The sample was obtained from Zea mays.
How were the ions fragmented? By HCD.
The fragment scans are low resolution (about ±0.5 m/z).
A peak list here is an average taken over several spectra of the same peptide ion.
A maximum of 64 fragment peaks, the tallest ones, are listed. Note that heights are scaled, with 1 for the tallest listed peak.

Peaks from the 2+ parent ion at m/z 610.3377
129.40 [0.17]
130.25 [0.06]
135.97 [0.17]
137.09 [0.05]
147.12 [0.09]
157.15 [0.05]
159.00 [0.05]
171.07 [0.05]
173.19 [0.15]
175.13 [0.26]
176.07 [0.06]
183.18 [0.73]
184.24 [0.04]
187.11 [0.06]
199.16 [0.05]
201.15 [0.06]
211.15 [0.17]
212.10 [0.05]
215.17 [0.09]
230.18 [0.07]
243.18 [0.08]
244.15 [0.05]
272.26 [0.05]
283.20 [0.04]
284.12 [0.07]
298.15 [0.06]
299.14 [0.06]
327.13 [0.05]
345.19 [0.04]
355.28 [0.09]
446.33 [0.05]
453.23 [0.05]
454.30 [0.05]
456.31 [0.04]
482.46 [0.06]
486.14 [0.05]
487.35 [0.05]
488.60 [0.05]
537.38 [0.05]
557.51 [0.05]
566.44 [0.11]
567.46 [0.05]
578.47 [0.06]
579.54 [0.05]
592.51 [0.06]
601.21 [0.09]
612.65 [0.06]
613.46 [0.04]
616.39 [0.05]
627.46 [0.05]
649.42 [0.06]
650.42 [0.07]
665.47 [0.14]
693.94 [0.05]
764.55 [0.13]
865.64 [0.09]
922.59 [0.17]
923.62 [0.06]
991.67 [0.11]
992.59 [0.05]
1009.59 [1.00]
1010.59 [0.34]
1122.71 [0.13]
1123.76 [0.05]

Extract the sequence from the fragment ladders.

Precursor (2+) at m/z 610.3377: neutral mass 1218.661 Da.

y ions, from the C-terminus, starting at water plus a proton (19.018):
y1 175.13: +156.11 = R
y3 453.23: +278.10 = a gap, perhaps D + Y, or F + M, or M + M(+15.99)
y4 566.44: +113.21 = L/I
y5 665.47: +99.03 = V
y6 764.55: +99.08 = V
y7 865.64: +101.09 = T
y8 922.59: +56.95 = G
y9 1009.59: +87.00 = S
y10 1122.71: +113.12 = L/I
How far from the last y ion to MH+? 96.96 = P

In the b series, reading runs from the N-terminus and begins at a proton (1.007):
b2 211.15: +210.14 = a gap, perhaps L/I + P
b3 298.15: +87.00 = S
b4 355.28: +57.13 = G
b5 456.31: +101.03 = T

Partial sequence: PLSGTVVL(278.10 Da)R. L stands for leucine or isoleucine, which have the same mass.

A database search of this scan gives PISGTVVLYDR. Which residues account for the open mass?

Gap 278.10 -> YD (278.090)
Total: 1218.661 Da calculated, 1218.661 Da from the precursor.

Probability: 99%
Fragment assignments:
imm. Y 135.97
y1-18 157.15
y1 175.13
a2 183.18
b2 211.15
y2-18 272.26
b3 298.15
b4 355.28
y3 453.23
b5 456.31
b6-18 537.38
y4 566.44
y4 iso1 567.46
prec-18(2+) 601.21
y5 665.47
y6 764.55
y7 865.64
y8 922.59
y8 iso1 923.62
y9-18 991.67
y9 1009.59
y9 iso1 1010.59
y10 1122.71
y10 iso1 1123.76